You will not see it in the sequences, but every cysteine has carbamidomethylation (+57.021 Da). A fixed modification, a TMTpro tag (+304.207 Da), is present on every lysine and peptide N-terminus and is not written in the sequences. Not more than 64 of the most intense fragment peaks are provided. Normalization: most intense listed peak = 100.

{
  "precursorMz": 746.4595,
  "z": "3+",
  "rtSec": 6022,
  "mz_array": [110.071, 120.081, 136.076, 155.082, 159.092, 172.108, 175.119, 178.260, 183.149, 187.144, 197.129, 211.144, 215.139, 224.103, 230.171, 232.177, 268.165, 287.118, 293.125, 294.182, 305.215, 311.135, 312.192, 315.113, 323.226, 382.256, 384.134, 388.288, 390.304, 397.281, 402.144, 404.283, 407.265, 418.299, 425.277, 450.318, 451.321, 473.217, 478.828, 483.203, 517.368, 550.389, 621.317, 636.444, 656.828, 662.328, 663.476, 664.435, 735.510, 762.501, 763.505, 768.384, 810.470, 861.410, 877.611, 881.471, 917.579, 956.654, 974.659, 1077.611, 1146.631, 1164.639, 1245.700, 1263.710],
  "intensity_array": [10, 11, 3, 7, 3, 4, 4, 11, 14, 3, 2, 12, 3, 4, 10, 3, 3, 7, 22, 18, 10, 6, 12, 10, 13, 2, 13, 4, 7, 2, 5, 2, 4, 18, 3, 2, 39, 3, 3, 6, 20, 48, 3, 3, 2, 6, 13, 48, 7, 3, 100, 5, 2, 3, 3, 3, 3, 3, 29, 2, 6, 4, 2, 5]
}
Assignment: IVFVPGCSVPLTIVK
ID confidence: 0.99
Lower-ranked matches: none
Mods: only the fixed ones
Chemical formula: C93[13C]14H179N19[15N]4O25S
Monoisotopic mass: 2236.3514 Da
Explained intensity: 74%
Cleavages seen: 12 of 14
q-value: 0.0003
Protein match: Arginine--tRNA ligase, cytoplasmic (Rars1, Q9D0I9)
Neutral mass: 2236.357 Da
Ions assigned: Imm-F (120.08); PG internal (155.08); PL-CO internal (183.15); LT-CO internal (187.14); VP internal (197.13); PL internal (211.14); LT internal (215.14); PLT-H2O internal (294.18); whole tag (305.22); PLT internal (312.19); PGC internal (315.11); a(1) (390.30); PGCS internal (402.14); b(1) (418.30); PLTI internal (425.28); y(1) (451.32); y(6)-H2O++ (478.83); b(2) (517.37); y(2) (550.39); a(3) (636.44); y(3) (663.48); b(3) (664.44); a(4) (735.51); b(4) (763.51); y(5) (877.61); b(6) (917.58); y(6)-H2O (956.65); y(6) (974.66); b(7) (1077.61); b(8)-H2O (1146.63); b(8) (1164.64); b(9)-H2O (1245.70); b(9) (1263.71)

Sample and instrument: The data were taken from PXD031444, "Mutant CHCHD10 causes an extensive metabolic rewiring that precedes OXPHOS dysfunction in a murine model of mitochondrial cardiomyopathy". Sample from Mus musculus. Recorded for this sample: material: heart. The proteins were cleaved with trypsin. MS instrument: Orbitrap Fusion Lumos | fragmentation: HCD.